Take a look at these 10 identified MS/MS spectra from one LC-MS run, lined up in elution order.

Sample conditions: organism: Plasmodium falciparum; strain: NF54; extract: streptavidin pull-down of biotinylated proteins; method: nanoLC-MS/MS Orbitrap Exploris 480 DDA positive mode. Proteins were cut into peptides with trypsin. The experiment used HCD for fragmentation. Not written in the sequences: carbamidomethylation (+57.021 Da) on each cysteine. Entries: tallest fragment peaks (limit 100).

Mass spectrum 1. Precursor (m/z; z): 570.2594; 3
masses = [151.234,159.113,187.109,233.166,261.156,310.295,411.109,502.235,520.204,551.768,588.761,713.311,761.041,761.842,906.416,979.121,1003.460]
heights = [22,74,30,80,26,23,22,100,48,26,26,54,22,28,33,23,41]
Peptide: SVPGSYDPNDKENMR
Assignment confidence: highly likely
Peaks accounted for: a2 159.113; b2 187.109; y8^2 502.235; PGSYD internal 520.204; y12^2 713.311; y13^2 761.842; y7 906.416; y8 1003.460

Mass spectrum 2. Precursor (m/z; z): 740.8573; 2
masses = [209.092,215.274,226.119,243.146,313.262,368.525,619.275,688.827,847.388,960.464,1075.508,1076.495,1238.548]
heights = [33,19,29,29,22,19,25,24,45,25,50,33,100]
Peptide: NKYDIEVSENNR
Assignment confidence: highly likely
Peaks accounted for: b2-17 226.119; b2 243.146; y5 619.275; y7 847.388; y8 960.464; y9 1075.508; y10 1238.548

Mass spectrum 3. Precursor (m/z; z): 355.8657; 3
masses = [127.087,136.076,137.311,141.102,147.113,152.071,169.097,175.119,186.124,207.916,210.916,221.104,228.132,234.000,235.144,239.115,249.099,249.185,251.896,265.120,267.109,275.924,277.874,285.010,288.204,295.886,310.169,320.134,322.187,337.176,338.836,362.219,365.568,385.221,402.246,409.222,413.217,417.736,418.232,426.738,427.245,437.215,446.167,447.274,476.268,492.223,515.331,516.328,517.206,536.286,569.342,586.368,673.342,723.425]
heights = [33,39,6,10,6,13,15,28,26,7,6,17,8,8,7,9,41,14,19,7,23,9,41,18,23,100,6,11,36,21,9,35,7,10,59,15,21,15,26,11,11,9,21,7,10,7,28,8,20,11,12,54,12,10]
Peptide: NVEHALNLR
Assignment confidence: almost certain
Peaks accounted for: y1 175.119; a2 186.124; y2 288.204; HAL internal 322.187; y6^2 362.219; y3-17 385.221; y3 402.246; y7-18^2 417.736; y7^2 426.738; VEHA internal 437.215; y8^2 476.268; y4 515.331; y5-17 569.342; y5 586.368; y6 723.425

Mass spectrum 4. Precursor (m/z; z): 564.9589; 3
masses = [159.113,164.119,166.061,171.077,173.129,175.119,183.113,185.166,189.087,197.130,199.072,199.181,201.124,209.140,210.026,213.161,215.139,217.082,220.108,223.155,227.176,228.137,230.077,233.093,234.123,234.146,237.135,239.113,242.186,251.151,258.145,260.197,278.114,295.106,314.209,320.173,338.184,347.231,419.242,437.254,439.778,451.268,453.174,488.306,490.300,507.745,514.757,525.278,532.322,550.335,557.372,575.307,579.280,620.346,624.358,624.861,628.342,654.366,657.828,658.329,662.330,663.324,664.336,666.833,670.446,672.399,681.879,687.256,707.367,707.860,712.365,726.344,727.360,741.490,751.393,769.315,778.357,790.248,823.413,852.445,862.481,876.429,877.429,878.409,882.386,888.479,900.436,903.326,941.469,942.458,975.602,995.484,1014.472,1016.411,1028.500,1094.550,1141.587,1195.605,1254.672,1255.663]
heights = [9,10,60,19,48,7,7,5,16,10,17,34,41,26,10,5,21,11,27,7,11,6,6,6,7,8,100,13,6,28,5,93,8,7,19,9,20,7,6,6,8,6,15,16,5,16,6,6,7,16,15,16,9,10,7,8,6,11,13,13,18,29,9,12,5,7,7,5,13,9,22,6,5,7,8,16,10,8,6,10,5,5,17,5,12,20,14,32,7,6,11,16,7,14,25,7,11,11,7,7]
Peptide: ESNDGNTPHASPLIIK
Assignment confidence: highly likely
Peaks accounted for: a2 189.087; b2-18 199.072; b2 217.082; y2-18 242.186; y2 260.197; y8^2 439.778; y9^2 488.306; y12^2 624.358; y12^2+i 624.861; y6 670.446; y13^2 681.879; y7 741.490; y9 975.602
Likely also present: VHTVLISTQHAEDIK, charge 3, m/z 564.31; its peaks: b2 237.135; b3 338.184; b4 437.254; b5 550.335; y5 575.307; y6 712.365; y8 941.469; y9 1028.500; y10 1141.587; y11 1254.672

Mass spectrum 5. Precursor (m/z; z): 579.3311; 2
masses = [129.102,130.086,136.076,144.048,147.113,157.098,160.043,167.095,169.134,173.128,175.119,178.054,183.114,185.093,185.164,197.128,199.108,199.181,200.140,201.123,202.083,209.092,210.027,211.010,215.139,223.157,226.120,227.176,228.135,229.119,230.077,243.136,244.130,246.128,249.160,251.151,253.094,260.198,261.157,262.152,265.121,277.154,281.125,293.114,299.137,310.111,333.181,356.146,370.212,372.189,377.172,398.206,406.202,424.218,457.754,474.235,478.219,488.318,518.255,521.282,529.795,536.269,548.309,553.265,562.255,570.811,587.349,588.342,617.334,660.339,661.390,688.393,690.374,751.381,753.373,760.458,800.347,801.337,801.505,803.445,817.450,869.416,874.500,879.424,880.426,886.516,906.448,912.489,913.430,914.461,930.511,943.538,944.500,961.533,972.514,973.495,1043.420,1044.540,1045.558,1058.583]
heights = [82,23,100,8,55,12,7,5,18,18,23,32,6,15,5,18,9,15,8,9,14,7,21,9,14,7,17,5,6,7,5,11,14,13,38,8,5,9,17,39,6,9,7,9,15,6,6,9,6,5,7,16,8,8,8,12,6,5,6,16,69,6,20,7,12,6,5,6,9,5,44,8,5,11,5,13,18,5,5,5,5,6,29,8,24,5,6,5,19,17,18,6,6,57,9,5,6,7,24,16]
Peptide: VPSNVLSNSLK
Assignment confidence: almost certain
Peaks accounted for: y1-18 129.102; y1-17 130.086; y1 147.113; a2 169.134; b2 197.128; y2 260.198; PSN-18 internal 281.125; PSN internal 299.137; a4 370.212; b4 398.206; y10-17^2 521.282; y10^2 529.795; y5 548.309; y6 661.390; y7 760.458; y8 874.500; y9-17 944.500; y9 961.533; y10 1058.583

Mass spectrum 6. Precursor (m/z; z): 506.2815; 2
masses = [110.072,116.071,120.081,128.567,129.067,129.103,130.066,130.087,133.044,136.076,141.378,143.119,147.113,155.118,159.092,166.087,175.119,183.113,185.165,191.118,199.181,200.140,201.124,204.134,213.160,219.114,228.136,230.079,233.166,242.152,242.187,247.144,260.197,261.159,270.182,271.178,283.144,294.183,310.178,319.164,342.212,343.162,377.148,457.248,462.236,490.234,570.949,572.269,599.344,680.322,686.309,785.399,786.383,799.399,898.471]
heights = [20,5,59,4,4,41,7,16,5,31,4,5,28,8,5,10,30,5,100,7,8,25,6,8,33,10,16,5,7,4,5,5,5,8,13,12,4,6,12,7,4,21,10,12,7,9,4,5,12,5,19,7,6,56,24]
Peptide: IVLNDFYK
Assignment confidence: almost certain
Peaks accounted for: imm(F) 120.081; y1-18 129.103; y1-17 130.087; imm(Y) 136.076; y1 147.113; a2 185.165; LN-28 internal 200.140; b2 213.160; LN internal 228.136; ND internal 230.079; y2 310.178; LND internal 343.162; NDF internal 377.148; y3 457.248; LNDF internal 490.234; y4 572.269; y5 686.309; y6 799.399; y7 898.471

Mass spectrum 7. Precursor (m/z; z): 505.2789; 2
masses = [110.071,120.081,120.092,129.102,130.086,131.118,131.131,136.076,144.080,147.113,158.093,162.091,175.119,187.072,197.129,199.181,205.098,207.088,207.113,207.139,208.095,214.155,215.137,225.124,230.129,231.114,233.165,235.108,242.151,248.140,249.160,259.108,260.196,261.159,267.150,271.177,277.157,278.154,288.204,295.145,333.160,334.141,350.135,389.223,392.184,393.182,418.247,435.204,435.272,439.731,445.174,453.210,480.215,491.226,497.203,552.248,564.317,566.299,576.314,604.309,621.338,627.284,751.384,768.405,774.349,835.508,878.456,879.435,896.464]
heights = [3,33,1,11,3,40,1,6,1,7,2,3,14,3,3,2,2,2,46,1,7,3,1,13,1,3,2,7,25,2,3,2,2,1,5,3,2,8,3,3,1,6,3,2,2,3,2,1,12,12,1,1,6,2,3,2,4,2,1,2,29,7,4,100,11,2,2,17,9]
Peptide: LQFGEFIR
Assignment confidence: almost certain
Peaks accounted for: imm(F) 120.081; y1-17 158.093; y1 175.119; GE internal 187.072; FG internal 205.098; a2 214.155; b2-17 225.124; FI-28 internal 233.165; b2 242.151; FI internal 261.159; y2-17 271.177; y2 288.204; FGE internal 334.141; b3 389.223; y3-17 418.247; y3 435.272; y7-18^2 439.731; y4 564.317; y5-17 604.309; y5 621.338; y6-17 751.384; y6 768.405; y7-18 878.456; y7-17 879.435; y7 896.464
Likely also present: SFFFSDMK, charge 2, m/z 504.73; its peaks: y1 147.113; b2 235.108; y2 278.154; y3 393.182; y4 480.215; y5 627.284; y6 774.349

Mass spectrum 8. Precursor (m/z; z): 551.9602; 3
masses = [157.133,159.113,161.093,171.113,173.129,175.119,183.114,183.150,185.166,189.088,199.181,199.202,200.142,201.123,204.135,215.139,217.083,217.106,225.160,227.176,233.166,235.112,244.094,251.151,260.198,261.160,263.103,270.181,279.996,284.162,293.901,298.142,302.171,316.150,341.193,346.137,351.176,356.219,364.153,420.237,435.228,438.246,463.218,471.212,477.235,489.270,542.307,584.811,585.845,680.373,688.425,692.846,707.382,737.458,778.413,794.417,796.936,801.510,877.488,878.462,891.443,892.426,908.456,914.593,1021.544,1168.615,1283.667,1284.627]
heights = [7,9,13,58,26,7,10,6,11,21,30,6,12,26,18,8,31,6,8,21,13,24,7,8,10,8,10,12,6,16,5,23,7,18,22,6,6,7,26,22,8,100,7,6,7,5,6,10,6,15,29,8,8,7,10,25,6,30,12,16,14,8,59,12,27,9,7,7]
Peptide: GIVTDFLNNELPHGK
Assignment confidence: almost certain
Peaks accounted for: b2 171.113; y2 204.135; b3 270.181; VTD-18 internal 298.142; VTD internal 316.150; y3 341.193; TDF-18 internal 346.137; TDF internal 364.153; y4-18 420.237; y4 438.246; VTDF internal 463.218; TDFL internal 477.235; y10^2 584.811; y6 680.373; y12^2 692.846; y7 794.417; y8-17 891.443; y8 908.456; y9 1021.544; y10 1168.615

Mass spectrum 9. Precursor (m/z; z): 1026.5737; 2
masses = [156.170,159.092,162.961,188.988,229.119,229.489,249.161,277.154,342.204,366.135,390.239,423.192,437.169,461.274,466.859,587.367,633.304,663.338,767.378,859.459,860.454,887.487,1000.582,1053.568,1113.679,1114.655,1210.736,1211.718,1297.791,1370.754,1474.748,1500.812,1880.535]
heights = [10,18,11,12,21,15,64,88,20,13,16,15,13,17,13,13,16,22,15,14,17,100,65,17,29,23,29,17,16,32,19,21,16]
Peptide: YLIYSDALIIPDTLLSNK
Assignment confidence: highly likely
Peaks accounted for: a2 249.161; b2 277.154; b3 390.239; YSDA internal 437.169; y4 461.274; y8 887.487; y9 1000.582; y12 1297.791

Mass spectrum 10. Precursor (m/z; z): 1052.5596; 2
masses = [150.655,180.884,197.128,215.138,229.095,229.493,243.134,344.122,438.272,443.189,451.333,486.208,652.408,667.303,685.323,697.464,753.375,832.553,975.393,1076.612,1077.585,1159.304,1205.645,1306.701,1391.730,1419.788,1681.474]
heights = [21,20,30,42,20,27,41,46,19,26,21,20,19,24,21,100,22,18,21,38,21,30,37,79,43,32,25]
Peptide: EIVNNDITEMFTPINILK
Assignment confidence: highly likely
Peaks accounted for: a2 215.138; NN internal 229.095; b2 243.134; NND internal 344.122; PINI internal 438.272; VNND internal 443.189; b6-18 667.303; b6 685.323; y6 697.464; y9 1076.612; y10 1205.645; y11 1306.701; y12 1419.788